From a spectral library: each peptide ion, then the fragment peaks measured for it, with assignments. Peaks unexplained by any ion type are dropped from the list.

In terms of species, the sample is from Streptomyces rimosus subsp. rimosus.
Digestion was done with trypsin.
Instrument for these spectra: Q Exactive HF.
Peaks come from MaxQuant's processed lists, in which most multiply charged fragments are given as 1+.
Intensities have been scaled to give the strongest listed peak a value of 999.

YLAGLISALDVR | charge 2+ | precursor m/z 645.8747
136.076	999	immonium Y
143.118	94	GL-CO internal
157.134	37	LA-CO internal
171.114	38	GL internal
173.129	50	IS-CO internal
175.120	191	y1
185.130	43	LA internal
187.108	280	DV-CO internal
201.124	94	IS internal
215.103	109	DV internal
229.118	44	LD internal
242.151	168	LAG internal
249.160	798	a2
274.188	765	y2
277.155	408	b2
348.194	38	b3
355.235	74	LAGL internal
377.219	63	a4
405.216	113	b4
573.339	80	y5
660.369	499	y6
773.456	492	y7
886.539	120	y8
943.560	407	y9
1014.596	777	y10
Confidence: secure

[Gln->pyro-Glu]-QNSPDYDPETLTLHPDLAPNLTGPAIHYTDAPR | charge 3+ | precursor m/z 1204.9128
272.173	36	y2
300.121	56	SPD internal
313.115	44	b3
328.150	33	PET internal
343.210	256	y3
376.151	39	PDY internal
397.209	34	PDLA internal
491.179	321	PDYD internal
507.185	72	b5-H2O
508.171	75	b5-NH3
525.196	200	b5
559.285	55	y5
688.260	44	b6
722.349	115	y6
785.276	35	b7-H2O
786.266	36	b7-NH3
859.408	266	y7
972.491	65	y8
1140.583	258	y10
1197.604	388	y11
1298.653	291	y12
1411.738	51	y13
1525.771	31	y14
1594.704	71	b14
1604.814	45	y15-H2O
1622.831	576	y15
1676.831	49	y16-NH3
1693.870	43	y16
2019.040	347	y19
2139.071	58	y20-NH3
2156.091	209	y20
2370.228	125	y22
2483.314	60	y23
2584.357	111	y24
2713.403	31	y25
2792.438	156	y26-H2O
2810.451	999	y26
2925.476	255	y27
3088.520	42	y28
3203.552	47	y29
3300.622	71	y30
Confidence: secure

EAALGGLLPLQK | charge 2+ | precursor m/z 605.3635
84.045	51	immonium E-H2O
84.082	95	immonium K-NH3
86.097	999	immonium L/I
101.071	53	immonium Q
102.056	95	a1
129.103	166	y1-H2O
130.087	105	y1-NH3
143.118	57	LG-CO internal
147.113	157	y1
157.134	109	AL-CO internal
171.113	55	LG internal
173.093	128	a2
183.077	53	b2-H2O
183.150	90	LP-CO internal
185.129	74	AL internal
201.087	252	b2
211.145	76	LP internal
228.134	50	LGG internal
254.114	77	b3-H2O
258.145	92	y2-NH3
272.125	263	b3
275.171	86	y2
339.203	156	PLQ internal
481.245	62	b6-H2O
485.309	699	y4
598.392	97	y5
768.495	102	y7
825.520	446	y8
938.599	53	y9
1009.636	58	y10
Confidence: secure

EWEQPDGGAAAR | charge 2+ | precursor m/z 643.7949
101.072	189	immonium Q
102.056	184	a1
112.087	51	immonium R-NH3
129.066	117	GA internal
158.093	41	y1-NH3
159.092	38	immonium W
175.120	413	y1
213.088	45	PD internal
240.099	169	EQ-H2O internal
258.108	49	EQ internal
288.135	117	a2
298.120	273	b2-H2O
316.131	74	b2
341.148	48	QPD internal
357.682	34	y8++
412.705	45	y9-H2O++
427.163	61	b3-H2O
445.254	35	y5
502.275	314	y6
714.357	999	y8
825.386	51	y9-NH3
842.415	68	y9
971.455	115	y10
Confidence: probable

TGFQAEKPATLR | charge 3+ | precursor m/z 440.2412
101.071	159	immonium Q
102.055	112	immonium E
120.081	999	immonium F
131.082	176	a2
159.077	195	b2
175.120	779	y1
288.204	222	y2
460.282	197	y4
498.285	146	y9-H2O++
557.341	791	y5
609.334	101	y11++
814.471	117	y7
885.513	130	y8
996.553	307	y9-NH3
Confidence: secure

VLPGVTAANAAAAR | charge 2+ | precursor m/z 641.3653
112.087	48	immonium R-NH3
127.087	50	PG-CO internal
155.082	513	PG internal
158.093	65	y1-NH3
173.093	55	TA internal
175.120	482	y1
185.166	207	a2
213.161	90	b2
254.150	375	PGV internal
355.198	57	PGVT internal
388.231	55	y4
426.237	73	PGVTA internal
459.268	59	y5
526.291	75	y12-H2O++
573.313	169	y6
644.350	382	y7
715.387	431	y8
816.435	809	y9
915.503	173	y10
972.525	343	y11
1069.579	999	y12
Confidence: secure